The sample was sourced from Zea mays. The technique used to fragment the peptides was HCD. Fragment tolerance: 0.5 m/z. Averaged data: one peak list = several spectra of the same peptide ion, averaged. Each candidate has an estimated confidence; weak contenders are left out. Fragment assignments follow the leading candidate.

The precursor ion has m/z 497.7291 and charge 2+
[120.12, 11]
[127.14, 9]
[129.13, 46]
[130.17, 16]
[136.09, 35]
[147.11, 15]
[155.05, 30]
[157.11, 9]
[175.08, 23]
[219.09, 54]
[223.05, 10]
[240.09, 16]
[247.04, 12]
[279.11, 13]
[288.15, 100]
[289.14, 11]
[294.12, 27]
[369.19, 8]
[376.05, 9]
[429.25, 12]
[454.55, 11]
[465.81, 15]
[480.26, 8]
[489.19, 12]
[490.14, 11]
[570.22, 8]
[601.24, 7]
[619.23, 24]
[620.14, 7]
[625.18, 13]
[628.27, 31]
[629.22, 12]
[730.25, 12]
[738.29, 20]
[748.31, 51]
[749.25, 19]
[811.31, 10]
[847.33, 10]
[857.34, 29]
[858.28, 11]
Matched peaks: 175.08: y1 +R | 288.15: y2 +L | 619.23: y5 +ESD | 748.31: y6 +E | 847.33: y7 +V | 247.04: b2 +M[Oxidation]V | 376.05: b3 +E | 157.11: y1-H2O | 601.24: y5-H2O | 730.25: y6-H2O | 120.12: a1 | 219.09: a2 | 620.14: y5 M+1 | 749.25: y6 M+1
Matches: {"M[Oxidation]VEESDLR": "high"}
Mods: oxidation on M1 | Elemental formula: C39H67N11O17S | Share of listed intensity explained: 44% | Order not shown by the fragments: E4-D6